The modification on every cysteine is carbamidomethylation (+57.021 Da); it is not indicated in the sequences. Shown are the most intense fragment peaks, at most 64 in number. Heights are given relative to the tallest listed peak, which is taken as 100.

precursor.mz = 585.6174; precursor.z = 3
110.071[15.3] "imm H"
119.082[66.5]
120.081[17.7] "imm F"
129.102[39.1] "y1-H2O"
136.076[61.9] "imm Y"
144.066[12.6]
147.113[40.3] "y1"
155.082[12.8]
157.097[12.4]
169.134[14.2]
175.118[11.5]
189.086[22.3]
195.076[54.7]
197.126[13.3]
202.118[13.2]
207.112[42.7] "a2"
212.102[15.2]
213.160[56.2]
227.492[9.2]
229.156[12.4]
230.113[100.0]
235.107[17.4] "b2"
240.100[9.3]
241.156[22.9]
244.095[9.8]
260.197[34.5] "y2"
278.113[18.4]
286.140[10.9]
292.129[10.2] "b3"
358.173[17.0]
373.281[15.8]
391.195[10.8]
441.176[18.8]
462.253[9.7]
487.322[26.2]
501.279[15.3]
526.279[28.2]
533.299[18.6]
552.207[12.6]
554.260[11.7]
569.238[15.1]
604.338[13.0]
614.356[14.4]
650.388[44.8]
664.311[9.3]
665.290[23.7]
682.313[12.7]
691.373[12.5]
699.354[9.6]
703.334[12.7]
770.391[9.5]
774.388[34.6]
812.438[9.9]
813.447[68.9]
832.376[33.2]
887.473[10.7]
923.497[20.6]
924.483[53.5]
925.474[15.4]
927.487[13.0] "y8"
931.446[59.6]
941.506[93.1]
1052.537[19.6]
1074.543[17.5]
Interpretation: YAGPYEFSVEHQSLK
Confidence: strong
Lower-ranked matches: none close
Calculated monoisotopic mass: 1753.8312 Da
Share of listed intensity explained: 18%
Bonds covered: 5 of 14
Stretches of unproven order: Y1-A2, P4-F7, S8-S13
Apparently also in the isolation window: TQQYYNILK, 2+, precursor 585.81. Ions: b2 230.11, b3 358.17, y3 373.28, y4 487.32, y5 650.39, y6 813.45, y7 941.51

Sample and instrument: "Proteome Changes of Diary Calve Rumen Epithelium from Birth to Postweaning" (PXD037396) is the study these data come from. This sample is of Bos taurus origin. Sample details: strain: Holstein; material: rumen epithelium. Digestion was done with trypsin. Fragmentation by HCD; spectra measured on Q Exactive HF.